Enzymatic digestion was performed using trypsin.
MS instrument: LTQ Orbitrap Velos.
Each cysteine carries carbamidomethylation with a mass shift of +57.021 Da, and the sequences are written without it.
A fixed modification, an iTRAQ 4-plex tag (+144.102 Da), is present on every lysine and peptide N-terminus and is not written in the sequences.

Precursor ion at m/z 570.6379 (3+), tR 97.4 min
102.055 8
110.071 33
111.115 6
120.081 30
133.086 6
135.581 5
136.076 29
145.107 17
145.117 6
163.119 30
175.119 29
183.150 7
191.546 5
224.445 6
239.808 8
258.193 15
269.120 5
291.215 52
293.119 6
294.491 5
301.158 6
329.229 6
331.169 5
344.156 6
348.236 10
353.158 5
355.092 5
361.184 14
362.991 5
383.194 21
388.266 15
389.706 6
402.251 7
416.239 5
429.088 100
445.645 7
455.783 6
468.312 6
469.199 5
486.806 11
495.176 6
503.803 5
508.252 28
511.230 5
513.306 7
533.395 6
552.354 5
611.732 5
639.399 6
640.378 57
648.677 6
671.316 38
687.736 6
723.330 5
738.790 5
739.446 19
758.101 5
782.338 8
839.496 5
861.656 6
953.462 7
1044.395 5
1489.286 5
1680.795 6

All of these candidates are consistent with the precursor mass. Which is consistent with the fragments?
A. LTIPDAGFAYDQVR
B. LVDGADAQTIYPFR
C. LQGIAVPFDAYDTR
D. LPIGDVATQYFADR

Select D (LPIGDVATQYFADR). Count of matched b and y ions: 3 for A, 2 for B, 2 for C and 7 for D.

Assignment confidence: very strong, 99%
Matched peaks: b5 at 640.378, y5 at 671.316, imm. F at 120.081, y1 at 175.119, imm. Y at 136.076, y4 at 508.252, internal PIGD at 383.194, b6 at 739.446, b1 at 258.193, y3 at 361.184, y3-NH3 at 344.156